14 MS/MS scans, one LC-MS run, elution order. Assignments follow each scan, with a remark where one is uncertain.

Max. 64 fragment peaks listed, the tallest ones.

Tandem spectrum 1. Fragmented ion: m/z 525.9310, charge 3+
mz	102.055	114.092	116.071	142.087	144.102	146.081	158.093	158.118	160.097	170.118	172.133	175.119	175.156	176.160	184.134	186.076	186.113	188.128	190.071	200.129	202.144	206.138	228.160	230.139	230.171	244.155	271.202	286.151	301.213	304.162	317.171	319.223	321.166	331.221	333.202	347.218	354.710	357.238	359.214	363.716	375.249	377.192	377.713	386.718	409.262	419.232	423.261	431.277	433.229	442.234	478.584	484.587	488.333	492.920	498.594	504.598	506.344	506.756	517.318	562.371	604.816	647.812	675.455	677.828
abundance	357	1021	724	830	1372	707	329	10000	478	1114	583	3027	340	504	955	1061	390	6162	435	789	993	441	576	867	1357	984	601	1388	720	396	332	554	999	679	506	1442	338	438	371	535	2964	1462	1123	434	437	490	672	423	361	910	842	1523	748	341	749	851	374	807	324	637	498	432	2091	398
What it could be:
  (+229.16)-EK(+229.16)EELM(+15.99)ER with a calcium ion in place of two protons (+37.947 Da) (unlocalised), 40%
Neutral mass: 1574.771 Da
Peak annotations: 102.055 immonium E; 158.093 y1-NH3; 175.119 y1; 230.171 intact tag; 286.151 y2-H2O; 304.162 y2; 377.713 b2++; 433.229 b3-H2O++; 442.234 b3++; 504.598 parent-CH4SO+++; 506.756 b4++

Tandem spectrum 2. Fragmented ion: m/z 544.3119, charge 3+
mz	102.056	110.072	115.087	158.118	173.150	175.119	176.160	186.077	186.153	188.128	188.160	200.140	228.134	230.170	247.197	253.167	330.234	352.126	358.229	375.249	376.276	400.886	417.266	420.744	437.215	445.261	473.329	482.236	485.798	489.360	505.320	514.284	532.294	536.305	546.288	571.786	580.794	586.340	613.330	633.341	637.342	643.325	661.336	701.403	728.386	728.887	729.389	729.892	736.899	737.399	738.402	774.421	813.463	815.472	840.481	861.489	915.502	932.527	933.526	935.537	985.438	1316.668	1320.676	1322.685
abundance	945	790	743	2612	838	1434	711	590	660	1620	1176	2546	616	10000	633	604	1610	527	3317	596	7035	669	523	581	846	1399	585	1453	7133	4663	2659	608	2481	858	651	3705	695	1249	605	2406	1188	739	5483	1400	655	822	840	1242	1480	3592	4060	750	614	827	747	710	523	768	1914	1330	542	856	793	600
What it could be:
  (+229.16)-QSSEIRD(-18.01)DIK(+229.16), 45%
  (+229.16)-QSSEIRDD(-18.01)IK(+229.16), 45%
Same sequence; the site is what is uncertain.
Neutral mass: 1629.914 Da
Peak annotations (best match): 102.056 immonium E; 230.170 intact tag; 330.234 a1; 358.229 b1; 376.276 y1; 417.266 a2; 420.744 y5-NH3++; 445.261 b2; 482.236 int IRD(-18.01)D; 485.798 y6++; 489.360 y2; 514.284 b3-H2O; 532.294 b3; 571.786 b8++; 633.341 a4; 643.325 b4-H2O; 661.336 b4; 701.403 y4; 774.421 b5; 840.481 y5-NH3

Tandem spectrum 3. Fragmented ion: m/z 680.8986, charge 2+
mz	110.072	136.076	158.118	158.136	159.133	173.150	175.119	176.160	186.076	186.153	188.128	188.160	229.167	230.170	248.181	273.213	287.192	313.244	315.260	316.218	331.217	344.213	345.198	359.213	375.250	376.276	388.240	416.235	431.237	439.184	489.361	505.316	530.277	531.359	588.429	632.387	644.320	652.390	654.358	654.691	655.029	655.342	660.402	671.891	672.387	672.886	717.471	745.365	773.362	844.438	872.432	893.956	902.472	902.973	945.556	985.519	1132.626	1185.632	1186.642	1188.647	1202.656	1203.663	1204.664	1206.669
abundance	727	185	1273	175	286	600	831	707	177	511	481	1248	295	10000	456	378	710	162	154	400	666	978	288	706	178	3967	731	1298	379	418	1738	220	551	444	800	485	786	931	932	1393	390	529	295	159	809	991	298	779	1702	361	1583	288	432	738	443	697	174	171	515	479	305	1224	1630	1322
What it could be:
  (+229.16)-GENNEVLK(+229.16), 99%
Formula: C53[13C]8H103N13[15N]2O19; Neutral mass: 1359.783 Da
Peak annotations: 230.170 intact tag; 287.192 b1; 376.276 y1; 388.240 a2; 416.235 b2; 489.361 y2; 530.277 b3; 588.429 y3; 644.320 b4; 671.891 parent-H2O++; 672.387 parent-NH3++; 672.886 parent-NH3++ M+1; 717.471 y4; 745.365 a5; 773.362 b5; 844.438 a6; 872.432 b6; 945.556 y6; 985.519 b7

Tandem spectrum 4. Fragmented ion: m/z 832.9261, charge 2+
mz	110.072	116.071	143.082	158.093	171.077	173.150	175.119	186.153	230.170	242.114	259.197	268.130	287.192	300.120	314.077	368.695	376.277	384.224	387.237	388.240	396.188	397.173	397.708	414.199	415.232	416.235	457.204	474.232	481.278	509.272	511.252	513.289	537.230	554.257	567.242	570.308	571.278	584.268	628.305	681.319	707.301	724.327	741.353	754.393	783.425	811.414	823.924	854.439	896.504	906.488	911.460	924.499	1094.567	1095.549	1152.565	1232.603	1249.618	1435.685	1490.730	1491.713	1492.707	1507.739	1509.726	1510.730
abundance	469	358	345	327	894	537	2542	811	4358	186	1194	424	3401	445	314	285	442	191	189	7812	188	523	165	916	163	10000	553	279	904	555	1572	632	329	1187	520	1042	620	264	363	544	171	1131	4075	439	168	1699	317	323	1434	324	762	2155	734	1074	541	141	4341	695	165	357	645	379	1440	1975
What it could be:
  (+229.16)-GEPGPSGLP(+15.99)GPP(+15.99)GER, 75%
Neutral mass: 1663.838 Da
Peak annotations: 143.082 int P(+15.99)G-CO; 158.093 y1-NH3; 171.077 int P(+15.99)G; 175.119 y1; 230.170 intact tag; 242.114 int GPS; 259.197 a1; 268.130 int P(+15.99)GP; 287.192 b1; 300.120 int P(+15.99)GE; 388.240 a2; 396.188 int PGPSG; 397.173 int PP(+15.99)GE; 416.235 b2; 457.204 y4-NH3; 474.232 y4; 509.272 int PGPSGL; 513.289 b3; 554.257 y5-NH3; 567.242 int P(+15.99)GPP(+15.99)GE; 570.308 b4; 571.278 y5; 628.305 y6; 681.319 y14-NH3++; 724.327 y7-NH3; 741.353 y7; 754.393 b6; 783.425 a7; 811.414 b7; 823.924 parent-H2O++; 854.439 y8; 896.504 a8; 906.488 b8-H2O; 911.460 y9; 924.499 b8; 1094.567 b10; 1095.549 y11; 1152.565 y12; 1249.618 y13; 1490.730 b14

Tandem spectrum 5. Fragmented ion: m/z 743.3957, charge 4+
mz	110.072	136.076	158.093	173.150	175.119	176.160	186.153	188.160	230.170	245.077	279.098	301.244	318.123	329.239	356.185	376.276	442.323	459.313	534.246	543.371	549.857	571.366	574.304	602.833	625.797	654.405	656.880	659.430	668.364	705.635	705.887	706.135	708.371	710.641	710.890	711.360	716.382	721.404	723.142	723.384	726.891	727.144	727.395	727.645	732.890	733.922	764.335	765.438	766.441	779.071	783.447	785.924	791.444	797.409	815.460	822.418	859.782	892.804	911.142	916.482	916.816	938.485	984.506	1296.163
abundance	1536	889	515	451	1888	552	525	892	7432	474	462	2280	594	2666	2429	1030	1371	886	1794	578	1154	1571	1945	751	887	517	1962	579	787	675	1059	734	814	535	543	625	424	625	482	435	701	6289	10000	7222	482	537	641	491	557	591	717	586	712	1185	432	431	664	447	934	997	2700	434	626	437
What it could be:
  (+229.16)-VLEM(+15.99)EGK(+229.16)DEEITK(+229.16)TEAQC(+57.02)R with an M+1 precursor, 99%
Formula: C116[13C]12H216N29[15N]3O43S2; Neutral mass: 2969.554 Da (M+1 peak)
Peak annotations: 158.093 y1-NH3; 175.119 y1; 230.170 intact tag; 301.244 a1; 318.123 y2-NH3; 329.239 b1; 442.323 b2; 534.246 y4; 543.371 a3; 571.366 b3; 654.405 b4-CH4SO; 668.364 y9++; 708.371 y14+++; 727.144 parent-CH4SO++++; 727.395 parent-CH4SO++++ M+1; 727.645 parent-CH4SO++++ M+2; 732.890 y10++; 764.335 y6; 783.447 b5-CH4SO; 797.409 y11++; 916.482 b12-NH3++

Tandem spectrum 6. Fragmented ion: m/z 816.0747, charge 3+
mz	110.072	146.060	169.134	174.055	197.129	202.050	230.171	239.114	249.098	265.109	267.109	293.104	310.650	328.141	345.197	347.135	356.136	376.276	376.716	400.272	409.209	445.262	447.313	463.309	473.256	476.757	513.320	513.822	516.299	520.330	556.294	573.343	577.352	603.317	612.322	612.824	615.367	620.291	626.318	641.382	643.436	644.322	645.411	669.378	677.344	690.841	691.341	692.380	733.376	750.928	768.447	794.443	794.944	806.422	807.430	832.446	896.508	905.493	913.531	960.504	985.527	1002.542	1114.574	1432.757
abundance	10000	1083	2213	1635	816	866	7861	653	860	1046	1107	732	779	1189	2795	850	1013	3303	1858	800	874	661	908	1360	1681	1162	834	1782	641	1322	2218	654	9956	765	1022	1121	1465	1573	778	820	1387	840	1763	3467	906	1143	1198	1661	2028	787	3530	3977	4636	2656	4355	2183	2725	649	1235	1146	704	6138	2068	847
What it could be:
  (+229.16)-DQM(+15.99)LVQW(+31.99)HEPVNDGGSK(+229.16), 85%
Formula: C99[13C]8H166N26[15N]2O35S; Neutral mass: 2445.202 Da
Peak annotations: 110.072 immonium H; 169.134 int PV-CO; 197.129 int PV; 230.171 intact tag; 239.114 int HE-CO; 249.098 int HE-H2O; 267.109 int HE; 328.141 int W(+31.99)H-CO; 345.197 b1; 347.135 int QW(+31.99); 356.136 int W(+31.99)H; 376.276 y1; 445.262 a2; 463.309 y2; 473.256 b2; 520.330 y3; 556.294 b3-CH4SO; 577.352 y4; 620.291 b3; 626.318 y10-NH3++; 669.378 b4-CH4SO; 692.380 y5; 733.376 b4; 768.447 b5-CH4SO; 806.422 y6; 832.446 b5; 896.508 b6-CH4SO; 905.493 y7; 960.504 b6; 1002.542 y8; 1114.574 b7-CH4SO

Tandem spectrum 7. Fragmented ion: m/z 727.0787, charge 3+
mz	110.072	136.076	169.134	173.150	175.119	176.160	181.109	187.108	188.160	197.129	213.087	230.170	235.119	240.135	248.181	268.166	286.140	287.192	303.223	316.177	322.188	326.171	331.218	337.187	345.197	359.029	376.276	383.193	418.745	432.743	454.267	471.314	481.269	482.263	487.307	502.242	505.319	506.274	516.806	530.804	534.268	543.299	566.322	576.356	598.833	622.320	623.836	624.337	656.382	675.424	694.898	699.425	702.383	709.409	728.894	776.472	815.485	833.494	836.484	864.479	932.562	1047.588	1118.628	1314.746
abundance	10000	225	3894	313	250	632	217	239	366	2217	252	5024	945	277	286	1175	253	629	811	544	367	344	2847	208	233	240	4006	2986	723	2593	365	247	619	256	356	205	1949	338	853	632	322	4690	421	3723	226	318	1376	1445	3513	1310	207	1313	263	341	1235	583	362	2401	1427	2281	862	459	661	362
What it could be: none found
Neutral mass: 2178.214 Da

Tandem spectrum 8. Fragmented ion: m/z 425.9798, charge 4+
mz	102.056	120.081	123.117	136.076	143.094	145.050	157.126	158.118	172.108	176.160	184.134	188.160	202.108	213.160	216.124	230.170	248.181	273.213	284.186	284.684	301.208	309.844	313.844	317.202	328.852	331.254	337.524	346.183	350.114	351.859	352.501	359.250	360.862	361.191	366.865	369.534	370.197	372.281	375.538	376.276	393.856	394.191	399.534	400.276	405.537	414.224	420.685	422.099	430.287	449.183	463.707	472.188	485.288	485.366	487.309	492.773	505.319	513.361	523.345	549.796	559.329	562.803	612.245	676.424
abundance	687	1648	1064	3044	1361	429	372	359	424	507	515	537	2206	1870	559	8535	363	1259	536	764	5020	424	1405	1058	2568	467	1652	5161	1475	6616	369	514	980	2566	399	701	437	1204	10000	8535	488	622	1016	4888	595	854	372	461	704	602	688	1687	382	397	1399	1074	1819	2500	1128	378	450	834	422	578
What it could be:
  (+229.16)-AVLYVPGNDEK(+229.16) and a calcium ion in place of two protons (+37.947 Da), position not fixed by the fragments, 90%
Neutral mass: 1699.890 Da
Peak annotations: 102.056 immonium E; 136.076 immonium Y; 230.170 intact tag; 273.213 a1; 301.208 b1; 359.250 y1-NH3; 372.281 a2; 376.276 y1; 400.276 b2; 422.099 int PGND(+37.95); 463.707 y6++; 485.366 a3; 487.309 y2-H2O; 505.319 y2; 513.361 b3; 676.424 b4

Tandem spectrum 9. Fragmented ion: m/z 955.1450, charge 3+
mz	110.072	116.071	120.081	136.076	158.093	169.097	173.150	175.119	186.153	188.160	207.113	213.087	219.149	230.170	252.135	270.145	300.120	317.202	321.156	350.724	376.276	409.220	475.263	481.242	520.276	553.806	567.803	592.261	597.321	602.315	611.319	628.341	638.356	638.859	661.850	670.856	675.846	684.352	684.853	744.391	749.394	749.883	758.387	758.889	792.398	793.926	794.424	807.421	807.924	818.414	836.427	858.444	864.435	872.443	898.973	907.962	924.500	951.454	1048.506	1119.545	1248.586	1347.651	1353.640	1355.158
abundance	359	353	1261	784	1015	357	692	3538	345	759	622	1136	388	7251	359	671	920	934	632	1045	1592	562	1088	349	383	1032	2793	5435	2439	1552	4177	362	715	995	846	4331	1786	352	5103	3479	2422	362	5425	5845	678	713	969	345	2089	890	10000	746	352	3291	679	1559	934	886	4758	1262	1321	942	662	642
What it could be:
  (+229.16)-SC(+57.02)DK(+229.16)GQSFFVEAPDSPATAAYR with an M+1 precursor, 99%
Formula: C120[13C]8H194N30[15N]2O40S; Neutral mass: 2862.413 Da (M+1 peak)
Peak annotations: 120.081 immonium F; 136.076 immonium Y; 158.093 y1-NH3; 169.097 int AP; 175.119 y1; 213.087 int PD; 230.170 intact tag; 252.135 int PAT-H2O; 270.145 int PAT; 300.120 int PDS; 317.202 b1; 321.156 y2-NH3; 409.220 y3; 475.263 b4++; 481.242 int SFFV; 567.803 b6++; 592.261 b3; 602.315 b7-H2O++; 611.319 b7++; 675.846 b8-H2O++; 684.853 b8++; 749.394 y7; 758.387 b9++; 758.889 b9++ M+1; 807.924 b10++; 818.414 y8-H2O; 836.427 y8; 872.443 b11++; 907.962 b12++; 951.454 y9; 1048.506 y10; 1119.545 y11; 1248.586 y12; 1347.651 y13

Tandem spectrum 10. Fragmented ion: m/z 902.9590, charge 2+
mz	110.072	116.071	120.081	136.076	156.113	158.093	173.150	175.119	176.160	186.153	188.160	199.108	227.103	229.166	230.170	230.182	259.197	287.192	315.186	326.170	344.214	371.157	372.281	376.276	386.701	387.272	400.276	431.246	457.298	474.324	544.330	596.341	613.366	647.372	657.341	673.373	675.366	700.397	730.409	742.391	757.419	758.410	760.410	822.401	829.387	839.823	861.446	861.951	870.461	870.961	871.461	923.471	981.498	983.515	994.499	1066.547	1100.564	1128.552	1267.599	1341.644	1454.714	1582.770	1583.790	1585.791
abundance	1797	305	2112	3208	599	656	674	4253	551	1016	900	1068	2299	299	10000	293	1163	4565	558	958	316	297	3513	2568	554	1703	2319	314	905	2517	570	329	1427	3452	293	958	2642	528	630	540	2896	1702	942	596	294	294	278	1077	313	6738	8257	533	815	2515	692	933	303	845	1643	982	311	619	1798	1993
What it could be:
  (+229.16)-GIGW(+31.99)M(+15.99)PEGSPEVLR, 90%
Formula: C76[13C]4H126N19[15N]O25S; Neutral mass: 1803.903 Da
Peak annotations: 158.093 y1-NH3; 175.119 y1; 230.170 intact tag; 259.197 a1; 287.192 b1; 326.170 int PEV; 371.157 int PEGS; 372.281 a2; 387.272 y3; 400.276 b2; 457.298 b3; 596.341 y5-NH3; 613.366 y5; 647.372 a4; 675.366 b4; 700.397 y6; 757.419 y7; 822.401 b5; 870.961 parent-CH4SO++; 871.461 parent-CH4SO++ M+1; 983.515 y9; 1066.547 y10-CH4SO; 1128.552 b9-CH4SO; 1341.644 y12-CH4SO

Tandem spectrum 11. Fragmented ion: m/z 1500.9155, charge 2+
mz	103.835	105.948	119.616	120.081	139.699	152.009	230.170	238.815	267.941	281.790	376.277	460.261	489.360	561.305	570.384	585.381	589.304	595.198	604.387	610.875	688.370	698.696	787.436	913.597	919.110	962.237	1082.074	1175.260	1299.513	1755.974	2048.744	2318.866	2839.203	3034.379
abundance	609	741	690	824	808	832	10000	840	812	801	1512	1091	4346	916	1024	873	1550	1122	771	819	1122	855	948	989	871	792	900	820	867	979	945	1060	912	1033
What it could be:
  (+229.16)-TEEVVVK(+229.16)EDLQK(+229.16)PVLDLK(+229.16) with an M+2 precursor, 85%
  (+229.16)-TEEVVVK(+229.16)EDLQ(+0.98)K(+229.16)PVLDLK(+229.16) with an M+1 precursor, 5%
Deamidation and a 13C precursor both add about 1 Da.
Formula: C125[13C]16H240N26[15N]4O39; Neutral mass: 2999.816 Da (M+2 peak)
Peak annotations (best match): 230.170 intact tag; 376.277 y1; 460.261 b2; 489.360 y2; 561.305 a3; 589.304 b3; 604.387 y3; 688.370 b4; 787.436 b5; 913.597 y6

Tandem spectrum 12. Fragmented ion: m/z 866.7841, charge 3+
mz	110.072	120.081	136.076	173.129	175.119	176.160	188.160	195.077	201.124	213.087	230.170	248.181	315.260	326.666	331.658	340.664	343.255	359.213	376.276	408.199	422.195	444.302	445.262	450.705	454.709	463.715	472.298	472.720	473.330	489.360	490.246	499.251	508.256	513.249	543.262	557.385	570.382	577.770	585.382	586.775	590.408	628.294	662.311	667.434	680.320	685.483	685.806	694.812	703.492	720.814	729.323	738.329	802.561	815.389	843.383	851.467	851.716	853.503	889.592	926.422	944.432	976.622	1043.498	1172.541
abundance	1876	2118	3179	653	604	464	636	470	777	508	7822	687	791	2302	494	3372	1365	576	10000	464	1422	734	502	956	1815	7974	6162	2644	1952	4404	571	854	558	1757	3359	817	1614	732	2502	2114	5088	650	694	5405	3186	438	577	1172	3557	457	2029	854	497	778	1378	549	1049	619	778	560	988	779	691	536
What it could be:
  (+229.16)-TD(-18.01)DHYTVETDSFSSVLTIK(+229.16), 40%
  (+229.16)-TDD(-18.01)HYTVETDSFSSVLTIK(+229.16), 40%
  (+229.16)-T(-18.01)DDHYTVETDSFSSVLTIK(+229.16), 5%
Same sequence; the site is what is uncertain.
Neutral mass: 2597.330 Da
Peak annotations (best match): 110.072 immonium H; 120.081 immonium F; 136.076 immonium Y; 173.129 int TV-CO; 201.124 int TV; 230.170 intact tag; 331.658 b4-H2O++; 340.664 b4++; 376.276 y1; 422.195 b5++; 463.715 b6-H2O++; 472.720 b6++; 489.360 y2; 513.249 b7-H2O++; 543.262 b3; 577.770 b8-H2O++; 586.775 b8++; 590.408 y3; 628.294 b9-H2O++; 662.311 b4-H2O; 680.320 b4; 685.483 y4-H2O; 685.806 b10-H2O++; 694.812 b10++; 703.492 y4; 729.323 b11-H2O++; 738.329 b11++; 802.561 y5; 815.389 a5; 843.383 b5; 889.592 y6; 926.422 b6-H2O; 944.432 b6; 976.622 y7; 1043.498 b7; 1172.541 b8

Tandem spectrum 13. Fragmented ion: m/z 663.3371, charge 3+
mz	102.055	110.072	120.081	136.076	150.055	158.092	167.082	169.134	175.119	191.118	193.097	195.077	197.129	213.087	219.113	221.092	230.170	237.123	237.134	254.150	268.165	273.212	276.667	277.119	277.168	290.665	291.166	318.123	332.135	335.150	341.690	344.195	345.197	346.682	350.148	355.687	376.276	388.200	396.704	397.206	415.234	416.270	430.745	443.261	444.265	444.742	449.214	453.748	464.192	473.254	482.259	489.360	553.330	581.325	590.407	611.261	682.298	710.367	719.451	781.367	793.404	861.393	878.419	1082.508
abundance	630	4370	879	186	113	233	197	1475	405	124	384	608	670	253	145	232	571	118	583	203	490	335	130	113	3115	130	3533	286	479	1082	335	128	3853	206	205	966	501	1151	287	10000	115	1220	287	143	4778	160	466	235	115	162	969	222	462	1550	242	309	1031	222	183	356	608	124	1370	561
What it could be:
  (+229.16)-DVHET(-18.01)LGFPVAFEC(+57.02)R, 90%
Formula: C87[13C]4H135N22[15N]O25S; Neutral mass: 1986.989 Da
Peak annotations: 102.055 immonium E; 110.072 immonium H; 120.081 immonium F; 158.092 y1-NH3; 169.134 int T(-18.01)L-CO; 175.119 y1; 191.118 int AF-CO; 195.077 int ET(-18.01)-H2O; 197.129 int T(-18.01)L; 213.087 int ET(-18.01); 219.113 int AF; 230.170 intact tag; 237.134 int VH; 254.150 int T(-18.01)LG; 268.165 int PVA; 277.119 int FE; 291.166 b3++; 318.123 y2-NH3; 332.135 int HET(-18.01)-H2O; 335.150 y2; 344.195 int FPV; 345.197 b1; 346.682 b4-H2O++; 350.148 int HET(-18.01); 355.687 b4++; 388.200 b5-H2O++; 397.206 b5++; 415.234 int LGFP; 416.270 a2; 444.265 b2; 444.742 b6-H2O++; 449.214 int VHET(-18.01); 453.748 b6++; 464.192 y3; 473.254 b7-H2O++; 482.259 b7++; 553.330 a3; 581.325 b3; 611.261 y4; 682.298 y5; 710.367 b4; 781.367 y6; 793.404 b5; 861.393 y7-NH3; 878.419 y7; 1082.508 y9

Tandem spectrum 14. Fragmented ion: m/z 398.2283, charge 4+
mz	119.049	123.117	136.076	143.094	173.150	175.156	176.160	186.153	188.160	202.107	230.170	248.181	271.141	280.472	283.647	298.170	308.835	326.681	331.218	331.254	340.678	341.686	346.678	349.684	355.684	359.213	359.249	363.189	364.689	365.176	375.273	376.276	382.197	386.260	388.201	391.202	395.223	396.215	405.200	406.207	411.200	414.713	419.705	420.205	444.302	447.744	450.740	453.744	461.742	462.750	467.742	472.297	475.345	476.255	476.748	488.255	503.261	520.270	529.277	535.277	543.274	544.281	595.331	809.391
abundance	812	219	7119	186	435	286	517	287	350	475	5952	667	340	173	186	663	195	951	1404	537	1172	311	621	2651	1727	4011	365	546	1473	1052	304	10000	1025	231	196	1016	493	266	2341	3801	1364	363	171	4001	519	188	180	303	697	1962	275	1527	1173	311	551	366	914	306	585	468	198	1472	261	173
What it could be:
  (+229.16)-ELLSELYVK(+229.16) + a calcium ion in place of two protons (+37.947 Da) (site open), 90%
Neutral mass: 1588.884 Da
Peak annotations: 136.076 immonium Y; 230.170 intact tag; 331.218 a1; 359.213 b1; 359.249 y1-NH3; 376.276 y1; 444.302 a2; 450.740 y5-H2O++; 472.297 b2; 475.345 y2; 503.261 y6++

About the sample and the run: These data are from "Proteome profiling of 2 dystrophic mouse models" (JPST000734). The sample was taken from Mus musculus. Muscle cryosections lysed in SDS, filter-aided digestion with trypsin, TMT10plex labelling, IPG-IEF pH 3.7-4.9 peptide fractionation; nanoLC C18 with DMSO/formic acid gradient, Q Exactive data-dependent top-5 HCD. Conditions of this sample: strain: C57BL/6 background; material: tibialis anterior muscle; health: mixed: healthy and Duchenne muscular dystrophy models; time: 16 weeks of age; multiplexed genotypes: wild type, mdx, mdx52 (3 mice each); fraction: IEF fraction 48. Enzyme used for proteolysis: trypsin. Instrument and fragmentation method: Q Exactive, HCD.